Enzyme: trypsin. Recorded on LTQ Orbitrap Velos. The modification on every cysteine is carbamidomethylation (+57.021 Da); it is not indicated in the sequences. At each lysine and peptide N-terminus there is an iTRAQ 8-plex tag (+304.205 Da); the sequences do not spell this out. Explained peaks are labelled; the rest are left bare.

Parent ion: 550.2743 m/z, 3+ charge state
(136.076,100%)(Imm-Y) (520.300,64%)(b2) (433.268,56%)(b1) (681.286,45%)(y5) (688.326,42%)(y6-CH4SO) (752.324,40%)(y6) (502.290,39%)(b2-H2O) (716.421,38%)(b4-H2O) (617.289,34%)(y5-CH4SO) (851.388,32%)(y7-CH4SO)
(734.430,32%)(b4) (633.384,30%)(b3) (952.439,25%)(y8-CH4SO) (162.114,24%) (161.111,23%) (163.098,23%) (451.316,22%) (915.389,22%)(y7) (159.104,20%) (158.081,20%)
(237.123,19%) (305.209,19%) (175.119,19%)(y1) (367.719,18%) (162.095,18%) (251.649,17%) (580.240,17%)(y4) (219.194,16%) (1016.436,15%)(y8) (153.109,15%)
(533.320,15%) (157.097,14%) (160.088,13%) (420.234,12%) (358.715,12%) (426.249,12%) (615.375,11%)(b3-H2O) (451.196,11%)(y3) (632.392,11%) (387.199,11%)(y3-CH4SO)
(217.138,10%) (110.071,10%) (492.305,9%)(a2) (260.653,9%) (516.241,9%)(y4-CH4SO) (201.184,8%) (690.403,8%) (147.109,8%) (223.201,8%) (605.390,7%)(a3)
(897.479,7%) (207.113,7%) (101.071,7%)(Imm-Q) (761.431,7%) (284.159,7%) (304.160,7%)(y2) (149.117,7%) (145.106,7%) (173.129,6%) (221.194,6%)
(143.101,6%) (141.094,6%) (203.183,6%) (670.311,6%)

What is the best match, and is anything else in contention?
  QSLTYATEM[Oxidation]ER - confident

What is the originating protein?
Regulatory proteasome non-atpase subunit 12 (RPN12, B7FZY2), residues 236 to 246.

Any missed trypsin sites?
Zero.

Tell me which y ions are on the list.
y1, y2, y3, y4, y5, y6, y7 and y8.